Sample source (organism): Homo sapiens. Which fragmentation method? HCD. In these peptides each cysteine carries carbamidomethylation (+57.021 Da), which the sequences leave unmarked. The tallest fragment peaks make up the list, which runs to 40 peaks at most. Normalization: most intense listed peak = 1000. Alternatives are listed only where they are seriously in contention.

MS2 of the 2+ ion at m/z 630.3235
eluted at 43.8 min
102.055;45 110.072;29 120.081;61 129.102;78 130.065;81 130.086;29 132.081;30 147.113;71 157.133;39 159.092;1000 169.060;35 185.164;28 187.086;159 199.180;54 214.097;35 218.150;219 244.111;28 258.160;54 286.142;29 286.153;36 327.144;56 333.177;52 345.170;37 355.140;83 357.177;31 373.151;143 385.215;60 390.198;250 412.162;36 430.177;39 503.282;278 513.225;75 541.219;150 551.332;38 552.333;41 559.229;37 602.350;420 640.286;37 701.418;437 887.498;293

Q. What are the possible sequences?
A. EGWWVVIGDAK - 0.99

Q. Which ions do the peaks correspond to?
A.
| m/z | ion |
|---|---|
| 102.055 | a1+ |
| 129.102 | y1-H2O+ |
| 130.086 | y1-NH3+ |
| 147.113 | y1+ |
| 159.092 | imm. W |
| 169.060 | b2-H2O+ |
| 218.150 | y2+ |
| 258.160 | internal WV-CO |
| 286.142 | internal IGD |
| 286.153 | internal WV |
| 333.177 | y3+ |
| 355.140 | b3-H2O+ |
| 357.177 | internal IGDA |
| 373.151 | b3+ |
| 390.198 | y4+ |
| 503.282 | y5+ |
| 541.219 | b4-H2O+ |
| 559.229 | b4+ |
| 602.350 | y6+ |
| 640.286 | b5-H2O+ |
| 701.418 | y7+ |
| 887.498 | y8+ |